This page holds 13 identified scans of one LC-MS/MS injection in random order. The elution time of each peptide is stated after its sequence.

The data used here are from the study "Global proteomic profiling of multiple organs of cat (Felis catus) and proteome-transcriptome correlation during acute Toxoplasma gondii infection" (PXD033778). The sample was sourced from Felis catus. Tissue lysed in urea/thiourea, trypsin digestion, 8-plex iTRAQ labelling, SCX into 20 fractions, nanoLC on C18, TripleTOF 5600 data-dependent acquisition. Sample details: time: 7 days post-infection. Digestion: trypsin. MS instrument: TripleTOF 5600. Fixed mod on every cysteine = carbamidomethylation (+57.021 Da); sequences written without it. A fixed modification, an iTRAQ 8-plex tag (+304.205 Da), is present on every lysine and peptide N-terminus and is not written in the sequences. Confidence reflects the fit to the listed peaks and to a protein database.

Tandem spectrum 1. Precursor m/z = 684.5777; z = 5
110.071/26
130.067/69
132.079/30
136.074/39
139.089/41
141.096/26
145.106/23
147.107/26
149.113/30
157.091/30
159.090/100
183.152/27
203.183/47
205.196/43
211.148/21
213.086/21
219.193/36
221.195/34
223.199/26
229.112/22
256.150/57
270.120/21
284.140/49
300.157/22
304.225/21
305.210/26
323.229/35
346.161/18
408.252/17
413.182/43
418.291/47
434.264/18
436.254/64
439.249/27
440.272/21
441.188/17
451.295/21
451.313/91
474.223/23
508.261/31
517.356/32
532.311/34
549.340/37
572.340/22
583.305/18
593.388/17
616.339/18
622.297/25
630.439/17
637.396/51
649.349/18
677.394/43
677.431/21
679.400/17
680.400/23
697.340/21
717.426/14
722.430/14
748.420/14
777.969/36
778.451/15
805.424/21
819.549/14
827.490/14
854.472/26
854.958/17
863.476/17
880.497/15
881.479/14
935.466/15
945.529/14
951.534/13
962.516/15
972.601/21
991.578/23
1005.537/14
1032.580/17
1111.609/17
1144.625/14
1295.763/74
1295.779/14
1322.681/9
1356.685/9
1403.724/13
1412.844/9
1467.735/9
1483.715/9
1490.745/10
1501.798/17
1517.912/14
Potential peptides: {"MIQWKPWEPLVEEPPANQWK": "99%"}
Peak annotations: imm W at 159.090 | cleaved tag at 305.210 | a1 at 408.252 | PWE internal at 413.182 | b1 at 436.254 | y1 at 451.313 | b2 at 549.340 | y2 at 637.396 | b3 at 677.394 | y3-NH3 at 748.420 | b8²⁺ at 854.472 | b4 at 863.476 | y7 at 1144.625 | b5 at 1295.779 | y10 at 1501.798
RT (min): 47.7

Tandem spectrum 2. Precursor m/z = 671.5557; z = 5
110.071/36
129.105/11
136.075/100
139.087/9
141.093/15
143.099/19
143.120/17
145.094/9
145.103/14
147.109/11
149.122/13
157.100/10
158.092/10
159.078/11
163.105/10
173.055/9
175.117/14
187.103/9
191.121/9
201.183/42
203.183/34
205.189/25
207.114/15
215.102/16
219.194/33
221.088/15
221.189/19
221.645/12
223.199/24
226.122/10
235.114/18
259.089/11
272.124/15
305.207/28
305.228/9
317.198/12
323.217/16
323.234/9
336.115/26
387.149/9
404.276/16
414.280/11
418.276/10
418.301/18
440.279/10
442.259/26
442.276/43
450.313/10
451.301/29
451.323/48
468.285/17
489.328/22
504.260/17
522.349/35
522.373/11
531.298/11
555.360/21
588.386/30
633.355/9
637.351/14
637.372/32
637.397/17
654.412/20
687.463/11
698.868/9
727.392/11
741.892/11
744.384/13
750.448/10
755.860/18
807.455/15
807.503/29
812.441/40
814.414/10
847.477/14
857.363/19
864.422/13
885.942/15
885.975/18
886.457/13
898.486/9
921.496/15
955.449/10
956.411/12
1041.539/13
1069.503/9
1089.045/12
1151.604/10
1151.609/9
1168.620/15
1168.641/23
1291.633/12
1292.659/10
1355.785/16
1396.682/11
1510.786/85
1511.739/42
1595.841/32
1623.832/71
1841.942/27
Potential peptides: {"HLVGGERDPMNLFAYGDVDGVGIDAK": "99%"}
Peak annotations: imm H at 110.071 | imm Y at 136.075 | b1²⁺ at 221.645 | GDV internal at 272.124 | a1 at 414.280 | b1 at 442.276 | y1 at 451.323 | b11³⁺ at 504.260 | y2 at 522.349 | y8-NH3²⁺ at 531.298 | b2 at 555.360 | b9²⁺ at 633.355 | y3 at 637.372 | b3 at 654.412 | b10²⁺ at 698.868 | b5-H2O at 750.448 | y5 at 807.503 | b12²⁺ at 812.441 | b13²⁺ at 885.975 | b14²⁺ at 921.496 | b17²⁺ at 1089.045 | b8-NH3 at 1151.609 | b8 at 1168.641 | b11 at 1510.786 | b12 at 1623.832 | b14 at 1841.942
RT (min): 42.5

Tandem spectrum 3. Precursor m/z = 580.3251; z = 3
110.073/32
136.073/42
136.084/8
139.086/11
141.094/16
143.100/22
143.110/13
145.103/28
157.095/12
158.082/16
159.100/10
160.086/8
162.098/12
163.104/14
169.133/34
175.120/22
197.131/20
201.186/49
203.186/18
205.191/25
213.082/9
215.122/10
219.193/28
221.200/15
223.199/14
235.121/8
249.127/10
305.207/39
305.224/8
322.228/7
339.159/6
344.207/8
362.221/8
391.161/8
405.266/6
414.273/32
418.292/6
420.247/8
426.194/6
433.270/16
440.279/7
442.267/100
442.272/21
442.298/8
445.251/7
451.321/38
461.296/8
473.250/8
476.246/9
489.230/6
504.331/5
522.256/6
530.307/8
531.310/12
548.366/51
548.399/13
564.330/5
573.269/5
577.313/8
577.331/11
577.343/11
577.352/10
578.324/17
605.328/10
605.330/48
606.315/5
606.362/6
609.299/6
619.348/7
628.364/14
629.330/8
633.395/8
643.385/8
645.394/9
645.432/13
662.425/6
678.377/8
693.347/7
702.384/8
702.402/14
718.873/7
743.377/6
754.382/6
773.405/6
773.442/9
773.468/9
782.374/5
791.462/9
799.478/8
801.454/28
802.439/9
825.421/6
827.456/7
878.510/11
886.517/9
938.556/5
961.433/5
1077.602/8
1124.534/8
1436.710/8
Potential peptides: {"HYPVFENPK": "99%"}
Peak annotations: imm H at 110.073 | imm Y at 136.073 | FEN internal at 391.161 | a1 at 414.273 | b1 at 442.272 | y1 at 451.321 | y2 at 548.366 | a2 at 577.343 | b2 at 605.330 | y3-NH3 at 645.394 | y3 at 662.425 | b3 at 702.384 | y4-H2O at 773.442 | y4 at 791.462 | b4 at 801.454
RT (min): 26.6

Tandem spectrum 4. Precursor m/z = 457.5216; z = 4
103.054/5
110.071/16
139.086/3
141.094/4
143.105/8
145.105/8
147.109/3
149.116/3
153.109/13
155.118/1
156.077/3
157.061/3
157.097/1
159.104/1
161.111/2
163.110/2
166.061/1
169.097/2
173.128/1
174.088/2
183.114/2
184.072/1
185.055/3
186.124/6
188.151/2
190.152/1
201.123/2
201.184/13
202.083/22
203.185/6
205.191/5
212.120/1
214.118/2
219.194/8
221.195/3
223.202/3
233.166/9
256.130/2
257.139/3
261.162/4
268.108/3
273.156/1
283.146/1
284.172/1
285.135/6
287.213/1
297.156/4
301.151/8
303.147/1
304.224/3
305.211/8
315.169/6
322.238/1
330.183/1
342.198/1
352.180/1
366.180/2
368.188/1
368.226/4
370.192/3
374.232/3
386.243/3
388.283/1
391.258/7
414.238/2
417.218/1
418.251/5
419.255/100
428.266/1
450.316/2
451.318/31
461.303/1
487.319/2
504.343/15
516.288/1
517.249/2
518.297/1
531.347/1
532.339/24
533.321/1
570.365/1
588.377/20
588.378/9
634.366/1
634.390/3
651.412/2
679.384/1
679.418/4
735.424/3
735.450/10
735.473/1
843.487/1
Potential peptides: {"NLFLSNVFHK": "99%"}
Peak annotations: imm H at 110.071 | LS-CO internal at 173.128 | SN-CO internal at 174.088 | LS-H2O internal at 183.114 | SN-H2O internal at 184.072 | NV-CO internal at 186.124 | LS internal at 201.123 | SN internal at 202.083 | NV internal at 214.118 | LF-CO internal at 233.166 | FH-CO internal at 257.139 | LF internal at 261.162 | FH internal at 285.135 | LSN-H2O internal at 297.156 | SNV internal at 301.151 | cleaved tag at 305.211 | LSN internal at 315.169 | y3²⁺ at 368.226 | a1 at 391.258 | b1 at 419.255 | y1 at 451.318 | a2 at 504.343 | y6²⁺ at 518.297 | b2 at 532.339 | y2-H2O at 570.365 | y2 at 588.377 | a3 at 651.412 | y3 at 735.450
RT (min): 40.5

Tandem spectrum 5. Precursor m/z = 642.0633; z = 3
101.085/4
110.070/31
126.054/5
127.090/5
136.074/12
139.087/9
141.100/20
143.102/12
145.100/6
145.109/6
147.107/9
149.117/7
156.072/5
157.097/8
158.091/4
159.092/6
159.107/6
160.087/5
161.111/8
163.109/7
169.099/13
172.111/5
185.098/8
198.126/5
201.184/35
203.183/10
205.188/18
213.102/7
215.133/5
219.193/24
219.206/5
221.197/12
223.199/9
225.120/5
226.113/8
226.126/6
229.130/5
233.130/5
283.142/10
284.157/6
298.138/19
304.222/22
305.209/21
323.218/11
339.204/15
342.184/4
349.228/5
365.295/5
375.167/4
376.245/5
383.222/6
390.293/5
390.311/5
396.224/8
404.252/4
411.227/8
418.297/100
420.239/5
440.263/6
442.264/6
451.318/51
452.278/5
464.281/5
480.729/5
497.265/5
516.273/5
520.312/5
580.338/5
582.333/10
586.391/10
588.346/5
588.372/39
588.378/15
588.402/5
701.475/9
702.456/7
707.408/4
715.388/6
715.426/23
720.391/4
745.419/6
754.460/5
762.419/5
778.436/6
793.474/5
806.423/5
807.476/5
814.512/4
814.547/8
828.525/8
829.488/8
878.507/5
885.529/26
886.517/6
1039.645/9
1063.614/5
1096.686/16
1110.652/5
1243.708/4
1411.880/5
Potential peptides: {"LPAELGPQLLHK": "99%"}
Peak annotations: imm H at 110.070 | GPQ internal at 283.142 | PAE internal at 298.138 | PQL internal at 339.204 | LGPQ internal at 396.224 | PAEL internal at 411.227 | b1 at 418.297 | y1 at 451.318 | b3 at 586.391 | y2 at 588.378 | b4 at 715.426 | y4 at 814.547 | b5 at 828.525 | b6 at 885.529 | y6 at 1039.645 | y7 at 1096.686 | b8 at 1110.652
RT (min): 38.1

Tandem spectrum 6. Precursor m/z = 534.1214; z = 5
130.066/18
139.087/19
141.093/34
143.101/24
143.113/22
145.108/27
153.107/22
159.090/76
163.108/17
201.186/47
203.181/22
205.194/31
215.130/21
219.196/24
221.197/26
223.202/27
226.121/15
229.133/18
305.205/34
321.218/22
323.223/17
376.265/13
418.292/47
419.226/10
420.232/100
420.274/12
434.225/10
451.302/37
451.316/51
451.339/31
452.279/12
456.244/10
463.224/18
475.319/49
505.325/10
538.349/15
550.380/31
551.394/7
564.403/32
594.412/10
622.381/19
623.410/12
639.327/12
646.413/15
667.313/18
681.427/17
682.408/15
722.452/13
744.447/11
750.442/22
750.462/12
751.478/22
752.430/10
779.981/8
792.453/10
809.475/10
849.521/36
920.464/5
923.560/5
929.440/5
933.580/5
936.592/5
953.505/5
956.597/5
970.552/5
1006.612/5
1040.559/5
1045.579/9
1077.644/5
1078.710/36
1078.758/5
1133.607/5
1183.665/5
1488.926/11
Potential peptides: {"DILKPSPQAWLQMVK": "99%"}
Peak annotations: imm W at 159.090 | b1 at 420.232 | y1 at 451.316 | a2 at 505.325 | y2 at 550.380 | b3 at 646.413 | PSPQAW internal at 667.313 | y3 at 681.427 | b8²⁺ at 744.447 | b9²⁺ at 779.981 | y4-NH3 at 792.453 | y4 at 809.475 | b4 at 1078.710
RT (min): 45.7

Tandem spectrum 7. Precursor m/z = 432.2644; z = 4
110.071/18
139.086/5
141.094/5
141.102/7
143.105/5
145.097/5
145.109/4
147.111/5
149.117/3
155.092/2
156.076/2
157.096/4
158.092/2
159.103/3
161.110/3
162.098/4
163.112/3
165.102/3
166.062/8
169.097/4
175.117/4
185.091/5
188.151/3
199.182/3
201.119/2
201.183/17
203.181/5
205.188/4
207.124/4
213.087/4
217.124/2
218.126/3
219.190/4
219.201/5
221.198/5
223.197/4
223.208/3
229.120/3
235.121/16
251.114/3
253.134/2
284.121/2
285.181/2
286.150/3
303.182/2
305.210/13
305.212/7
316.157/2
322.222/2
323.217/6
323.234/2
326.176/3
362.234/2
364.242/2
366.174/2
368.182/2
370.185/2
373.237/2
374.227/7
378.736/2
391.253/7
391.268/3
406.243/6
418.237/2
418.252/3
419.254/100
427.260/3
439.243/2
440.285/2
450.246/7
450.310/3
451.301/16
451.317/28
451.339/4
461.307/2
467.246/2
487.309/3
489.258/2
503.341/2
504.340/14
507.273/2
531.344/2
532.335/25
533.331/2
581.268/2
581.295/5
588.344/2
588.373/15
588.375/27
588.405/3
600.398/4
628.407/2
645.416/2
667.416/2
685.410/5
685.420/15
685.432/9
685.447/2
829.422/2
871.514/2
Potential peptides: {"NLLLDPAPHK": "99%"}
Peak annotations: imm H at 110.071 | DPA internal at 284.121 | y5³⁺ at 285.181 | cleaved tag at 305.212 | y4²⁺ at 378.736 | b1 at 419.254 | y5²⁺ at 427.260 | y1 at 451.317 | a2 at 504.340 | b2 at 532.335 | y2 at 588.375 | b3-NH3 at 628.407 | b3 at 645.416 | y3-H2O at 667.416 | y3 at 685.432
RT (min): 29.2

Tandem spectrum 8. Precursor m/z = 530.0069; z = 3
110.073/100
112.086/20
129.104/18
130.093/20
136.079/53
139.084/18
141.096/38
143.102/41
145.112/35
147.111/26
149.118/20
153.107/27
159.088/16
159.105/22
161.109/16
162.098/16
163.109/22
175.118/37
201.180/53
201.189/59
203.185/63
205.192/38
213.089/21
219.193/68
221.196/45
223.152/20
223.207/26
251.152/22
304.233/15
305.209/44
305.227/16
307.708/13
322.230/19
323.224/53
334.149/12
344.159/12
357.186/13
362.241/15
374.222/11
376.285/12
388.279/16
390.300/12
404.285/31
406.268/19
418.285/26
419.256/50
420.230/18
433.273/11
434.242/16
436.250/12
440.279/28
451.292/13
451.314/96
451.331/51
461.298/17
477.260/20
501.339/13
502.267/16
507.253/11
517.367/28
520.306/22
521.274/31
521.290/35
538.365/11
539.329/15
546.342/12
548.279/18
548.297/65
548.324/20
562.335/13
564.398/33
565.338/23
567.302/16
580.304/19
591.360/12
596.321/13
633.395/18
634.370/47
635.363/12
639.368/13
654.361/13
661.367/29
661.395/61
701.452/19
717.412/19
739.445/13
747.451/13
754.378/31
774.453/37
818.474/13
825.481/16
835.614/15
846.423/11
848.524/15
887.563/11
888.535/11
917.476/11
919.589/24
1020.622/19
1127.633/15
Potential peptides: {"NELLLHLK": "99%"}
Peak annotations: imm H at 110.073 | cleaved tag at 305.209 | b1 at 419.256 | y1 at 451.314 | a2 at 520.306 | b2 at 548.297 | y2 at 564.398 | a3 at 633.395 | b3 at 661.395 | y3 at 701.452 | b4 at 774.453 | b5 at 887.563
RT (min): 35.4

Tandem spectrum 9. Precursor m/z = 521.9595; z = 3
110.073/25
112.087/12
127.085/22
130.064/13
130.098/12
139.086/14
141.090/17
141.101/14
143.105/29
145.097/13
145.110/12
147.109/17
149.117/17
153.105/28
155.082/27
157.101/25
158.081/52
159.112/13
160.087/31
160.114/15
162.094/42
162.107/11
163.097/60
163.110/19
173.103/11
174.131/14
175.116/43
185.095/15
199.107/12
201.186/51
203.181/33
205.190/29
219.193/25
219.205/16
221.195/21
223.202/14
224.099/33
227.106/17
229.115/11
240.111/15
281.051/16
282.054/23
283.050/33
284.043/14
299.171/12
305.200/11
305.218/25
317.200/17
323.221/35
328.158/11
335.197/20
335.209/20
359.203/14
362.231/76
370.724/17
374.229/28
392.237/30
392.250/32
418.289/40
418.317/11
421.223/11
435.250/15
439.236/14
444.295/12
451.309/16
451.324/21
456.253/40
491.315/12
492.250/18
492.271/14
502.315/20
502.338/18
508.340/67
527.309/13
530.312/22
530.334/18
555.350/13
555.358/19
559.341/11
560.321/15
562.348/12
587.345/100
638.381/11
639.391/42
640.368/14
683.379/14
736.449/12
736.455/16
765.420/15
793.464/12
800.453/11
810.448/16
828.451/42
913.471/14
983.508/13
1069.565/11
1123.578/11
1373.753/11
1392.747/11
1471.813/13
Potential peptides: {"GPAGPSGPMGK": "99%"}
Peak annotations: b1 at 362.231 | y1 at 451.324 | y2-NH3 at 491.315 | a3 at 502.338 | y2 at 508.340 | b3 at 530.334 | b4 at 587.345 | y3 at 639.391 | y4 at 736.449 | y5 at 793.464 | b7-H2O at 810.448 | b7 at 828.451
RT (min): 18.3

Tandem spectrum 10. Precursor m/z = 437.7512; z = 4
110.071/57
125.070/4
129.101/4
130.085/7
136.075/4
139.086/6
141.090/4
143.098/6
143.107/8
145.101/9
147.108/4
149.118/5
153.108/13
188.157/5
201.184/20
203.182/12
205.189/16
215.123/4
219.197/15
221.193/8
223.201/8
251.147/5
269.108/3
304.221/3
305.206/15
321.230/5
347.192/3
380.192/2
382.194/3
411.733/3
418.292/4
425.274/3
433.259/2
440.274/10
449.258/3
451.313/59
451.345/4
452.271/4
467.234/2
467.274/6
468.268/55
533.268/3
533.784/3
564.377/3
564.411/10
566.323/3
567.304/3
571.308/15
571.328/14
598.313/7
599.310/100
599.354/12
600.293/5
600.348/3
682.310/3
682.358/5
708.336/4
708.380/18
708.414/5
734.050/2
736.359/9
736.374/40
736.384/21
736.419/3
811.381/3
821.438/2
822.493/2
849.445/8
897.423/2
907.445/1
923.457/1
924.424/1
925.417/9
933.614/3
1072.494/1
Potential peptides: {"YMHLFSTIK": "95%"}
Peak annotations: imm H at 110.071 | imm Y at 136.075 | HL internal at 251.147 | cleaved tag at 305.206 | parent-H2O⁴⁺ at 433.259 | a1 at 440.274 | y1 at 451.313 | b1 at 468.268 | b6-H2O²⁺ at 533.268 | y2 at 564.411 | a2 at 571.328 | b2 at 599.310 | a3 at 708.380 | b3 at 736.374 | b4 at 849.445
RT (min): 39.2

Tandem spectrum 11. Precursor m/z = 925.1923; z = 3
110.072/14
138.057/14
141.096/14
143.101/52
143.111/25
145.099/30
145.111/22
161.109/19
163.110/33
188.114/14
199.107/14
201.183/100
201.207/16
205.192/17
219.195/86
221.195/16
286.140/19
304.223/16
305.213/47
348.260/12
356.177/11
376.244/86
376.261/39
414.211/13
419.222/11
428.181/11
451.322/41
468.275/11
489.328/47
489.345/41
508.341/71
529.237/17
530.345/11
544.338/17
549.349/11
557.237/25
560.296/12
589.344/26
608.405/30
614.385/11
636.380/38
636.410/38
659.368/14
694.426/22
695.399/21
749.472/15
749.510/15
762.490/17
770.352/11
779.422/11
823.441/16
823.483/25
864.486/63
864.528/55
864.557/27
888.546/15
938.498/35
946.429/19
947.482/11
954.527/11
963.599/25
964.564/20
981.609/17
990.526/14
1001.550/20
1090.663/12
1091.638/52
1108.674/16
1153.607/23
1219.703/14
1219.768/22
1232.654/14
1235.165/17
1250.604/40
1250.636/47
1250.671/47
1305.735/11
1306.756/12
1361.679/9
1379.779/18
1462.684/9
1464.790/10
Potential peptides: {"ALFLDVQKPSQDEWGK": "99%"}
Peak annotations: cleaved tag at 305.213 | a1 at 348.260 | b1 at 376.244 | PSQD internal at 428.181 | y1 at 451.322 | b2 at 489.328 | y2 at 508.341 | a3 at 608.405 | b3 at 636.410 | y3 at 694.426 | b4 at 749.472 | b8²⁺ at 762.490 | y4 at 823.483 | b5 at 864.528 | y5 at 938.498 | b6 at 963.599 | b7 at 1091.638 | b15-NH3²⁺ at 1153.607 | y8 at 1250.636
RT (min): 38.9

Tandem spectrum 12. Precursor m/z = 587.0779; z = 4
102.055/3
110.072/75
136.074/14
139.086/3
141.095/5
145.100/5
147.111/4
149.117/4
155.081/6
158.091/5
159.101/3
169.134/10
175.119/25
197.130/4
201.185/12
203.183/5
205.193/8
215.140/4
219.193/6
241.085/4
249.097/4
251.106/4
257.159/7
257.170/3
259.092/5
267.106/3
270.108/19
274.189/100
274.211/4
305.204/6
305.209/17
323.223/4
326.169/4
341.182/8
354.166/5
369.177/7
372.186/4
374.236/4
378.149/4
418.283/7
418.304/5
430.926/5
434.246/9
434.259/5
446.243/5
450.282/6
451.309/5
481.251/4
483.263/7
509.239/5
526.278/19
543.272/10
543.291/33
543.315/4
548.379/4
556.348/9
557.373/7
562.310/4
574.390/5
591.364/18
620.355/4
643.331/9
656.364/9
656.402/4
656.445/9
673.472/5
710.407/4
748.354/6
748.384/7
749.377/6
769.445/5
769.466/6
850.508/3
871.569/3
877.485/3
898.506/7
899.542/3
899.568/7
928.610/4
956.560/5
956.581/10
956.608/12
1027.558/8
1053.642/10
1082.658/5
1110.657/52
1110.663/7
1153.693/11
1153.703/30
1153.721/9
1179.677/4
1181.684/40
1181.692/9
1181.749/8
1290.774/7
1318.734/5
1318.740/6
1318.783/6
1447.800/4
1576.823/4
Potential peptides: {"LRVPEGPGAHEELLPGDVR": "99%"}
Peak annotations: imm E at 102.055 | imm H at 110.072 | GP internal at 155.081 | y1-NH3 at 158.091 | VP-CO internal at 169.134 | y1 at 175.119 | VP internal at 197.130 | y2-NH3 at 257.159 | EE internal at 259.092 | PGD internal at 270.108 | y2 at 274.189 | VPE internal at 326.169 | PGDV internal at 369.177 | y3-NH3 at 372.186 | b1 at 418.304 | y4 at 446.243 | b5²⁺ at 450.282 | b11³⁺ at 483.263 | HEEL internal at 509.239 | b12³⁺ at 526.278 | y5 at 543.291 | b2-NH3 at 557.373 | b2 at 574.390 | y18³⁺ at 643.331 | y6 at 656.364 | b3-NH3 at 656.445 | b3 at 673.472 | y7 at 769.466 | a5 at 871.569 | y8 at 898.506 | b5 at 899.568 | b6 at 956.581 | y9 at 1027.558 | b7 at 1053.642 | a8 at 1082.658 | b8 at 1110.657 | a9 at 1153.703 | b9 at 1181.692 | b10 at 1318.740 | b11 at 1447.800 | b12 at 1576.823
RT (min): 31.5

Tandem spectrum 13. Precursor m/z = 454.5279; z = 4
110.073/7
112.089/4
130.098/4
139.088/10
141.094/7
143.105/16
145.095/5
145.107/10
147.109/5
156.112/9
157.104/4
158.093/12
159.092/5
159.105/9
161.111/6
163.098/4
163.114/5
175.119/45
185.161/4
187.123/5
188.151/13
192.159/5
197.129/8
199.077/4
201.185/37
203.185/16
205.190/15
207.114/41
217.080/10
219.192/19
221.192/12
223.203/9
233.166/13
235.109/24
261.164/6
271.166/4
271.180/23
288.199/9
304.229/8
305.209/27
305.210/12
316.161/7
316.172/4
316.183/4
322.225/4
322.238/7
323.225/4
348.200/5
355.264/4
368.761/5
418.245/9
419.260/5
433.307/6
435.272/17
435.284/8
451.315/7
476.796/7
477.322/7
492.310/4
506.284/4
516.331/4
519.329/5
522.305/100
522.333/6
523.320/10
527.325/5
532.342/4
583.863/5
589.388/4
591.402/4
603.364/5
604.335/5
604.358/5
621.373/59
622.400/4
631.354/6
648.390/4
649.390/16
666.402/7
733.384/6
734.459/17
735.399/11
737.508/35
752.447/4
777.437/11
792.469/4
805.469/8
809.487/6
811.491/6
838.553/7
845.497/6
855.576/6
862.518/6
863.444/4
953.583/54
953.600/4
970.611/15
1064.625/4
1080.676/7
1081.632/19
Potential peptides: {"KTDQLVSFLR": "99%"}
Peak annotations: y1-NH3 at 158.093 | y1 at 175.119 | y2-NH3 at 271.180 | y2 at 288.199 | cleaved tag at 305.210 | y3-NH3 at 418.245 | y3 at 435.272 | y4 at 522.305 | y5-H2O at 603.364 | y5-NH3 at 604.335 | y5 at 621.373 | y6 at 734.459 | b1 at 737.508 | b2 at 838.553 | y7-NH3 at 845.497 | y7 at 862.518 | b3 at 953.583 | b4-NH3 at 1064.625 | b4 at 1081.632
RT (min): 37.1